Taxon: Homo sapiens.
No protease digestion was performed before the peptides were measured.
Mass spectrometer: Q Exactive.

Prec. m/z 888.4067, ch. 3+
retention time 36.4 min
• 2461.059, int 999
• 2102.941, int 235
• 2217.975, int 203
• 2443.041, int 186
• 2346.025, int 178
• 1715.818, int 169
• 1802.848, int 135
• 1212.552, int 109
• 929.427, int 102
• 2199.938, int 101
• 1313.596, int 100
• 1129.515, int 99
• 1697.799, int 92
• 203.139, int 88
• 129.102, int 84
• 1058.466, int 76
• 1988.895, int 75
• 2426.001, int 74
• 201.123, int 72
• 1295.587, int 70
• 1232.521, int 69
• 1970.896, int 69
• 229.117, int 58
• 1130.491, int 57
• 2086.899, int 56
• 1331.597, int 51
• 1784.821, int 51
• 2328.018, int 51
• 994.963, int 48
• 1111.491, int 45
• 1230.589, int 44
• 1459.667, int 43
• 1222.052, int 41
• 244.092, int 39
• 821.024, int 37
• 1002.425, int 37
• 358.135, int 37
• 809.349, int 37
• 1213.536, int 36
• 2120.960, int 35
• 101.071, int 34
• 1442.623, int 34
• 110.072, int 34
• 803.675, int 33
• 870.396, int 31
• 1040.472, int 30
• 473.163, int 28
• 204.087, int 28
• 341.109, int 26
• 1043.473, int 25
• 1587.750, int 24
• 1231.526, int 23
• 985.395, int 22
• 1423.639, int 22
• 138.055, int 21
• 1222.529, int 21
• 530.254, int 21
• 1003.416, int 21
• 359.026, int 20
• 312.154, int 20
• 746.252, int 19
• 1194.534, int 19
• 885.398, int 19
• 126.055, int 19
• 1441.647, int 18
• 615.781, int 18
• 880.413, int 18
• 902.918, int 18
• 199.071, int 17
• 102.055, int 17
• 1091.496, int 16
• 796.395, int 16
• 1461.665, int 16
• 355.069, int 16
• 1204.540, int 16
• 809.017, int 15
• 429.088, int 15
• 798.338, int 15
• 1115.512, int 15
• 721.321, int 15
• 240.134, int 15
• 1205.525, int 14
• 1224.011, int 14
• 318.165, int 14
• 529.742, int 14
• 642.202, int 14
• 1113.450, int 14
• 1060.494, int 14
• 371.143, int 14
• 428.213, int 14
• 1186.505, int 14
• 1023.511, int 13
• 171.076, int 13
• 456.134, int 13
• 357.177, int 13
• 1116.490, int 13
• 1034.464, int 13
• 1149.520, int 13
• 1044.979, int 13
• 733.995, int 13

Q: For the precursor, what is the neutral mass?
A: The value is 2662.198 Da, the product of (m/z − 1.00728) and 3.

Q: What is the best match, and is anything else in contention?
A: ESLQERADEATTQKQSGEDNQDLA
Confidence: high, 99%

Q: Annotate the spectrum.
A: immonium Q at 101.07 | a1 at 102.06 | b2-H2O at 199.07 | SL internal at 201.12 | y2 at 203.14 | DL internal at 229.12 | QD internal at 244.09 | b3-H2O at 312.15 | y3 at 318.17 | QDL internal at 357.18 | DNQ internal at 358.14 | y4-H2O at 428.21 | DNQD internal at 473.16 | b9^2+ at 529.74 | b11^2+ at 615.78 | b13-H2O^2+ at 721.32 | b7-H2O at 796.40 | b8 at 929.43 | b18^2+ at 994.96 | b9-H2O at 1040.47 | b19-H2O^2+ at 1043.47 | b9 at 1058.47 | b10-H2O at 1111.49 | b10 at 1129.52 | y11 at 1204.54 | b11-H2O at 1212.55 | b11-NH3 at 1213.54 | b22-H2O^2+ at 1222.05 | b22-NH3^2+ at 1222.53 | b12-H2O at 1313.60 | b12 at 1331.60 | b13-H2O at 1441.65 | b13-NH3 at 1442.62 | b13 at 1459.67 | b14 at 1587.75 | b15-H2O at 1697.80 | b15 at 1715.82 | b16-H2O at 1784.82 | b16 at 1802.85 | b18-H2O at 1970.90 | b18 at 1988.90 | b19-NH3 at 2086.90 | b20-H2O at 2199.94 | b20 at 2217.98 | b21-H2O at 2328.02 | b21 at 2346.03 | b22-H2O at 2443.04 | b22 at 2461.06